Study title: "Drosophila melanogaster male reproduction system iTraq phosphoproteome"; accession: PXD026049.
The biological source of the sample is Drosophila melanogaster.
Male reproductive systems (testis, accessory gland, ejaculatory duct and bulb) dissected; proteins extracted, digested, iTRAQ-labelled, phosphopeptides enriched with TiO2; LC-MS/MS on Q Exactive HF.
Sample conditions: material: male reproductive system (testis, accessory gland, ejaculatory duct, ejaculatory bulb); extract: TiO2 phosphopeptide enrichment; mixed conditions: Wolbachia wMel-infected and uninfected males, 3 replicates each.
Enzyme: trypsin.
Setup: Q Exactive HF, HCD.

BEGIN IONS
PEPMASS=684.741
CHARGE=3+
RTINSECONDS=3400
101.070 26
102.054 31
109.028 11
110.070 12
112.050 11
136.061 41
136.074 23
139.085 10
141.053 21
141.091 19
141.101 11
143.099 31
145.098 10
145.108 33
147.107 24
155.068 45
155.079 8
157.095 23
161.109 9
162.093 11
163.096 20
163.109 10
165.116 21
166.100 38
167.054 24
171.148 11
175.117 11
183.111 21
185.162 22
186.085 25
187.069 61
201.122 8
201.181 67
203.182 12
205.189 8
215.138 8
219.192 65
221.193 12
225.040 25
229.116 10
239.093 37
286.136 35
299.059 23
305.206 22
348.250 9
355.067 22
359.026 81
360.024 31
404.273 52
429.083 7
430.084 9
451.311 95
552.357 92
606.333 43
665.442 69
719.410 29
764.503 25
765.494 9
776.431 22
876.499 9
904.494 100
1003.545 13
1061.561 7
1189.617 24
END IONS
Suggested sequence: (+304.21)-VSDLGQVGEVVITK(+304.21), very strong, 99%
Chemical formula: C77[13C]14H158N22[15N]2O28
Share of listed intensity explained: 39%
Cleavages seen: 11 of 13
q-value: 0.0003
Source protein: Heat shock protein 60A (Hsp60A, O02649)
Order not shown by the fragments: S2-D3, G8-E9
Ions assigned: 101.070 [Imm-Q]; 102.054 [Imm-E]; 286.136 [int(DLG)]; 305.206 [whole tag]; 404.273 [b1]; 451.311 [y1]; 552.357 [y2]; 606.333 [b3]; 665.442 [y3]; 719.410 [b4]; 764.503 [y4]; 776.431 [b5]; 876.499 [a6]; 904.494 [b6]; 1003.545 [b7]; 1189.617 [b9]